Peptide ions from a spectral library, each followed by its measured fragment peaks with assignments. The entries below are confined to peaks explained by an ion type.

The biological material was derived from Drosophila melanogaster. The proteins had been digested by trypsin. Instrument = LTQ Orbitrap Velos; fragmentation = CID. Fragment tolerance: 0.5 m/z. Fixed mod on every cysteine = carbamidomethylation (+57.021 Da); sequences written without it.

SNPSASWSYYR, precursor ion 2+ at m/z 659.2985
202.1=129 = b2
544.2=122 = b6
549.9=946 = y9-H2O(2+)
558.9=10000 = y9(2+)
588.2=672 = y4
589.4=212 = y4 isotope
615.9=233 = y10(2+)
730.3=163 = b7
774.4=577 = y5
775.4=204 = y5 isotope
861.4=1026 = y6
862.4=298 = y6 isotope
932.4=515 = y7
933.4=207 = y7 isotope
1019.4=288 = y8
1020.5=116 = y8 isotope
1116.5=947 = y9
1117.4=486 = y9 isotope
Confidence: 99%

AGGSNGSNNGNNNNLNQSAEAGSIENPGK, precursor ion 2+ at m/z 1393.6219
544.3=1566 = y5
657.4=1290 = y6
744.4=1984 = y7
801.5=3455 = y8
802.5=1019 = y8 isotope
855.5=1219 = y9-NH3
872.5=5220 = y9
873.6=1501 = y9 isotope
983.6=1160 = y10-H2O
1001.6=4868 = y10
1002.6=917 = y10 isotope
1072.6=4441 = y11
1073.6=1412 = y11 isotope
1141.5=1812 = b13-NH3
1142.5=1206 = b13-NH3 isotope
1159.6=10000 = y12
1160.6=3062 = y12 isotope
1270.7=4148 = y13-NH3
1271.6=1528 = y13-NH3 isotope
1272.6=1969 = b14
1273.7=957 = b14 isotope
1287.6=3926 = y13
1329.7=5864 = y27(2+)
1401.7=1355 = y14
1481.6=1390 = b16-H2O
1499.6=1516 = b16
1514.9=3179 = y15
1515.9=1311 = y15 isotope
1610.7=3250 = b17-NH3
1611.8=4321 = y16-NH3
1627.7=1207 = b17
1628.8=5137 = y16
1629.9=2048 = y16 isotope
1857.0=3188 = y18
1857.9=927 = y18 isotope
1897.8=1458 = b20-NH3
1898.8=889 = b20-NH3 isotope
1914.8=1532 = b20
1915.8=843 = b20 isotope
1970.9=1384 = y19
Confidence: 99%